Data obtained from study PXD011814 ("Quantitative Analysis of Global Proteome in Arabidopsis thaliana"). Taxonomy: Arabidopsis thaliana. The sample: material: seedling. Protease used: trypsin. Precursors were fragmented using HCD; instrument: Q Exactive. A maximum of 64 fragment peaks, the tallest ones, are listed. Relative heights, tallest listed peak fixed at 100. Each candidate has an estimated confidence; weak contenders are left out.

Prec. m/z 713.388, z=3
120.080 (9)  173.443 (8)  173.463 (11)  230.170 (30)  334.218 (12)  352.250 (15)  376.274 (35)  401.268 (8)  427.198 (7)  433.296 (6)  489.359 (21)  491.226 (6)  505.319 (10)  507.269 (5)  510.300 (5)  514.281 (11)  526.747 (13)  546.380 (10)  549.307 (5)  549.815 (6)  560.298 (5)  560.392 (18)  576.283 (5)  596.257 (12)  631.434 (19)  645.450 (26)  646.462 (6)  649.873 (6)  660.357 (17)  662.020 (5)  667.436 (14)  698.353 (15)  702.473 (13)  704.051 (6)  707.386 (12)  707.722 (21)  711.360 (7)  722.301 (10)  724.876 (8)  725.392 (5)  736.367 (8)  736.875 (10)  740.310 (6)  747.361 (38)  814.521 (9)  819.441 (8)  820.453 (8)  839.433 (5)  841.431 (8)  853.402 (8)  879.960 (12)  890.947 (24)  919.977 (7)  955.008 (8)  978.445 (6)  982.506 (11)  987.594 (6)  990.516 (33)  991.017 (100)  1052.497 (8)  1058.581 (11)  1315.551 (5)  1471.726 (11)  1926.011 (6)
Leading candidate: (+229.16)-QC(+47.98)SSGLQAVADVAAAIK(+229.16) (strong)
PTMs: a TMT 6/10/11-plex tag on the N-terminus, trioxidation on C2 and a TMT 6/10/11-plex tag on K17
Calculated mass: 2137.1455 Da
Observed mass: 2137.142 Da
Order not fixed by the main ion series: Q1-S3, S4-G5, Q7-A8, A10-D11
Ions assigned: 376.27 = y_1, 489.36 = y_2, 560.39 = y_3, 631.43 = y_4, 702.47 = y_5, 401.27 = y_6^2, 987.59 = y_8, 596.26 = b_3, 740.31 = b_5, 853.40 = b_6, 1052.50 = b_8, 722.30 = b_5-H2O, 707.39 = p-H2O^3, 707.72 = p-NH3^3, 230.17 = intact tag